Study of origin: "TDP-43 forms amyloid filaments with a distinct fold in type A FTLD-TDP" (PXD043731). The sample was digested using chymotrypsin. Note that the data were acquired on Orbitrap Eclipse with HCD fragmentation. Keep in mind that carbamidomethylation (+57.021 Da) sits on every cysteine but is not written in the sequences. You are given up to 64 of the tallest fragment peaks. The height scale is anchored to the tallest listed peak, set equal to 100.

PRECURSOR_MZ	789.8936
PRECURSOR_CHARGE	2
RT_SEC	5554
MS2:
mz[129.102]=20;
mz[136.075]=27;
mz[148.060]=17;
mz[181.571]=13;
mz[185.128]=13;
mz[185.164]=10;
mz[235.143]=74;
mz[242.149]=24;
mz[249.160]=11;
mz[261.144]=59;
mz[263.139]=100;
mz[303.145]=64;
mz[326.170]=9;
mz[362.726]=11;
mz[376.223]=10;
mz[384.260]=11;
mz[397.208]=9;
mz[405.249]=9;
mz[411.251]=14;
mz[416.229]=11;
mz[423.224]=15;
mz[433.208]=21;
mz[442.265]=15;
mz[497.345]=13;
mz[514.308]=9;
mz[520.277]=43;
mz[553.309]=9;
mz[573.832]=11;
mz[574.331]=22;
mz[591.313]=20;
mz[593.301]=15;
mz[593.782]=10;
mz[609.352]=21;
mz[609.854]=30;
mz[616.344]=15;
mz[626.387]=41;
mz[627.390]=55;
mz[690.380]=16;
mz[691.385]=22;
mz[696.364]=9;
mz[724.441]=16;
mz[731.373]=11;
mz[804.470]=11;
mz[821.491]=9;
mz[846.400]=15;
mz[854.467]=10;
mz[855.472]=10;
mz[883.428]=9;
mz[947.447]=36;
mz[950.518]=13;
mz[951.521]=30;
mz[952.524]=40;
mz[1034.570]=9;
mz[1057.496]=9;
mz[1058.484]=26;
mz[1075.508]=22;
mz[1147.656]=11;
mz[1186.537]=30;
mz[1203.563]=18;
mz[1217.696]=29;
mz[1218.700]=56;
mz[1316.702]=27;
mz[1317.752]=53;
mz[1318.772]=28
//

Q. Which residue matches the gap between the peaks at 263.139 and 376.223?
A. Peak-to-peak difference 113.084; matches leucine or isoleucine (L/I), residue mass 113.084.

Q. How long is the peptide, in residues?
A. Length: 13 residues.

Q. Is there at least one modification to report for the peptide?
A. No, nothing to report.

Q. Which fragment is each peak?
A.
136.08 → Imm-Y
235.14 → a2
263.14 → b2
303.15 → y2
376.22 → b3
416.23 → y3
616.34 → y5
731.37 → y6
846.40 → y7
947.45 → y8
1057.50 → y9-H2O
1058.48 → y9-NH3
1075.51 → y9
1186.54 → y10-NH3
1203.56 → y10

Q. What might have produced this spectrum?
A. VYIQQTDDSLIHF
Match confidence: high

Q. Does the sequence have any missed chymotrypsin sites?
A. Number missed: 2, directly after Y2 and L10.

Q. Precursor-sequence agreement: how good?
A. The theoretical m/z is 789.8936, which gives an error of 0.0 ppm.

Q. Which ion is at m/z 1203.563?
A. You are looking at y10 at m/z 1203.563, which corresponds to the last 10 residues (QQTDDSLIHF), charge 1+.

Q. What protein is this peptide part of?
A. Proteasomal ubiquitin receptor ADRM1 (ADRM1, Q16186), residues 47 to 59.